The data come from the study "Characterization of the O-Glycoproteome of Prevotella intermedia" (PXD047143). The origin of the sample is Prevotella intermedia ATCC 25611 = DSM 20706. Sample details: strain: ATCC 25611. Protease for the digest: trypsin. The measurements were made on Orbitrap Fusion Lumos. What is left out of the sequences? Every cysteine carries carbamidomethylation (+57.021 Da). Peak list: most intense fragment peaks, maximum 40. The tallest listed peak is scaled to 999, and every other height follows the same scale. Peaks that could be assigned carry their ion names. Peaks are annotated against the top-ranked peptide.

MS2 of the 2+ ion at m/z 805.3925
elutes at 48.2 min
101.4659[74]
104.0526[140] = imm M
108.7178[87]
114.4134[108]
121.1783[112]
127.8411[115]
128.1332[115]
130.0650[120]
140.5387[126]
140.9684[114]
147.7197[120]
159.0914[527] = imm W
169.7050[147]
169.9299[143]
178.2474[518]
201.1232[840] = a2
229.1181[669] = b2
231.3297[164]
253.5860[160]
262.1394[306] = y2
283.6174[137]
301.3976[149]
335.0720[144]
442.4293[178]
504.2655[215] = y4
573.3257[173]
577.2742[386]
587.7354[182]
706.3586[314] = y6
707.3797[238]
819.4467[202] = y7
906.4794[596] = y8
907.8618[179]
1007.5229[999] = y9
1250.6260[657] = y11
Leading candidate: EVMGWTSLTTLEDK
ID confidence: about even, 50%
Other candidates: EVMGWTSLTTIEDK (about even, 50%)
The I/L forms fit the peaks equally well.